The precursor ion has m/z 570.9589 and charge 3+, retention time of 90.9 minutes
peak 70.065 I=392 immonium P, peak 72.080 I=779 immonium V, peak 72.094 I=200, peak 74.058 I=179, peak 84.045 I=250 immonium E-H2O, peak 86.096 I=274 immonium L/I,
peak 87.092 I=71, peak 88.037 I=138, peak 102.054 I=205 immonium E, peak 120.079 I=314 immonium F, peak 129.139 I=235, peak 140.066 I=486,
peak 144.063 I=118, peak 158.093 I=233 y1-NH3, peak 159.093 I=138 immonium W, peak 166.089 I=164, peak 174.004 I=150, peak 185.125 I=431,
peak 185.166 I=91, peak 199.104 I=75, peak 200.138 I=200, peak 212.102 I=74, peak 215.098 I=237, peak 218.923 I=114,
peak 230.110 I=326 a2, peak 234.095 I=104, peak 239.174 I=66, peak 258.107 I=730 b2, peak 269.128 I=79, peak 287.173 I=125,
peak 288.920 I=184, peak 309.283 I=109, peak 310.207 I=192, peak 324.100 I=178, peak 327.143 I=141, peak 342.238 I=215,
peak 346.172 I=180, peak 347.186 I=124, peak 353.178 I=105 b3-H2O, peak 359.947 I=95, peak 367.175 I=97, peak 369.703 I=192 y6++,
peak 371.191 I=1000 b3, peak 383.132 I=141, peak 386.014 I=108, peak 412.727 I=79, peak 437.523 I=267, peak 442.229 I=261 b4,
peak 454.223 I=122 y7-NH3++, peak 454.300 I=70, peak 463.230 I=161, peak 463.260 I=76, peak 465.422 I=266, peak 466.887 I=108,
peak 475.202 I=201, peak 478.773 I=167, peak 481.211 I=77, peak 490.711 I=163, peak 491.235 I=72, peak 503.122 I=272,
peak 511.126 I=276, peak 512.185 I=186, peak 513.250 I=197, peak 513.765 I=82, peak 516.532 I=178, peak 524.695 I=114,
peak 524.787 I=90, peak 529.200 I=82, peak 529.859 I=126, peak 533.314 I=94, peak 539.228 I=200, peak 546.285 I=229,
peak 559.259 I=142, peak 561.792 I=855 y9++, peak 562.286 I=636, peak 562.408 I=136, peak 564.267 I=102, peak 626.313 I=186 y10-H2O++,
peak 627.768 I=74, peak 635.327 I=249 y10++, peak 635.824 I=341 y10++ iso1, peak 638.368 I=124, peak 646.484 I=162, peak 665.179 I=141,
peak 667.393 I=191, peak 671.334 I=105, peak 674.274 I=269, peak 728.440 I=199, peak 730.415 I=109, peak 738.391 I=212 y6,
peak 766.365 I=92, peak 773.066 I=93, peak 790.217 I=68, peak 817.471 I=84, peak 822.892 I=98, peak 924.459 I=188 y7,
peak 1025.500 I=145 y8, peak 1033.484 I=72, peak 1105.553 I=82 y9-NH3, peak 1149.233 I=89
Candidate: (+43.01)-DVLAFPTWPHETVR
Match confidence: 80%
Also possible: another sequence or form 20%

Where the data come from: Material from Haloferax mediterranei ATCC 33500 was analysed. Membrane pellet solubilised with Triton X-100, enriched by DEAE-Sepharose then Q-Sepharose; TCA precipitation, reduction, alkylation, trypsin in-solution digestion, C18 desalting; Agilent 1290 LC with AdvanceBio peptide mapping column, 6550 QTOF, positive ESI, Auto MS/MS top 20. Sample details: strain: R-4 (ATCC 33500); material: membrane fraction (detergent micelles); genotype: wild type; treatment: anaerobic with 50 mM nitrate (denitrifying); time: 6 days anaerobic incubation; medium: 20% salt water with 0.5% yeast extract; extract: Triton X-100 solubilised membrane proteins; method: reversed-phase peptide LC, positive ESI QTOF, Auto MS/MS. Digestion enzyme: trypsin. Ion dissociation was performed by CID.